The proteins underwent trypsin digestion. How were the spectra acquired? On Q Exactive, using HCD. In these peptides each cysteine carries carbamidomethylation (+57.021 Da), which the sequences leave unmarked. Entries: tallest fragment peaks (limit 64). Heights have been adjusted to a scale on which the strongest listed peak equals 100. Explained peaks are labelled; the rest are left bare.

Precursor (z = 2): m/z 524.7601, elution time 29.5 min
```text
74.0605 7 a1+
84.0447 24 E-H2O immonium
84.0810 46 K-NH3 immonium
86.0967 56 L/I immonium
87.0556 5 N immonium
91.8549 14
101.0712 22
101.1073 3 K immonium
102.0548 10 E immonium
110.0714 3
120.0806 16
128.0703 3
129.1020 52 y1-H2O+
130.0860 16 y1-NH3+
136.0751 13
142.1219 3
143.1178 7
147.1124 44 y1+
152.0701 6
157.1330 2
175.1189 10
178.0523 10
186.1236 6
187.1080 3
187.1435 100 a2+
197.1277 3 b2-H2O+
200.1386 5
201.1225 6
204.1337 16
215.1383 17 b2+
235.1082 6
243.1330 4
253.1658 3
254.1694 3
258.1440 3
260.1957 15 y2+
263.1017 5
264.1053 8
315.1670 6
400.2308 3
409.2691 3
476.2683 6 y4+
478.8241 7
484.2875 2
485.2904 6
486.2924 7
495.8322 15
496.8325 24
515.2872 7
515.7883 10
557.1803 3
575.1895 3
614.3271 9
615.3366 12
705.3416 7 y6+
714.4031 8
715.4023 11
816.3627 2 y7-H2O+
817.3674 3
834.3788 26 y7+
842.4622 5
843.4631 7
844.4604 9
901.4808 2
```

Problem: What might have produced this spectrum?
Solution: TIENDSEIK
Estimated confidence: 99%

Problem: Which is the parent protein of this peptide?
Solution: Zinc finger protein MSN2 (MSN2, P33748), residues 105 to 113.